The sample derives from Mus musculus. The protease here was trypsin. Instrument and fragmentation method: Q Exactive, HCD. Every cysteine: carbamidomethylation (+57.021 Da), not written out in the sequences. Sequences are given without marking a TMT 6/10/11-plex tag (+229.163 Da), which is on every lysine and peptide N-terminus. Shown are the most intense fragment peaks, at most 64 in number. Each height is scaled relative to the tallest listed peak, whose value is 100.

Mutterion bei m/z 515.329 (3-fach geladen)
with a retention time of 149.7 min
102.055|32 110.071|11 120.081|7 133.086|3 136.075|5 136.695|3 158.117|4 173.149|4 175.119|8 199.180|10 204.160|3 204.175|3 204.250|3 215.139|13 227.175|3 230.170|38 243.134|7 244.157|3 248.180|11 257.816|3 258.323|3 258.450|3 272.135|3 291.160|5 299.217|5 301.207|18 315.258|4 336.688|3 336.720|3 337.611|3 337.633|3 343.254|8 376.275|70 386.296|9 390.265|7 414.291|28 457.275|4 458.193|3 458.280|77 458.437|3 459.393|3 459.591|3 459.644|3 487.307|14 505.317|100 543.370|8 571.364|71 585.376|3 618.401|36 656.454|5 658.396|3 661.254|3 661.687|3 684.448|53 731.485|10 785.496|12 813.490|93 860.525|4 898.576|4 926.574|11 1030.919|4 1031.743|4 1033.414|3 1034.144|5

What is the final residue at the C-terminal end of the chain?
Lysine (K)

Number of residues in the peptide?
9 amino acid residues.

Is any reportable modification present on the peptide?
The answer is no.

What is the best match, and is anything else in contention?
LDILELLEK
Chance of being right: 99%
Competing matches: none

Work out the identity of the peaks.
505.317 [y(2)]; 813.490 [b(5)]; 458.280 [b(2)]; 571.364 [b(3)]; 376.275 [y(1)]; 684.448 [b(4)]; 230.170 [cleaved tag]; 618.401 [y(3)]; 102.055 [immonium E]; 487.307 [y(6)^2+]; 215.139 [LE-28 internal]; 785.496 [a(5)]; 926.574 [b(6)]; 731.485 [y(4)]; 199.180 [IL-28 internal]; 543.370 [a(3)]; 343.254 [b(1)]; 243.134 [LE internal]; 656.454 [a(4)]; 860.525 [y(5)]; 315.258 [a(1)]; 898.576 [a(6)]; 227.175 [IL internal]; 244.157 [y(2)-18^2+]

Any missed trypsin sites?
None.

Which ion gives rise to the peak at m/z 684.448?
You are looking at b(4) at m/z 684.448, which corresponds to the first 4 residues (LDIL), charge 1+.

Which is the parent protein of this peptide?
Origin recognition complex subunit 4 (Orc4, O88708), residues 193 to 201 (shared; other genes: 1).

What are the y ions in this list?
y1, y2, y3, y4, y5 and y6.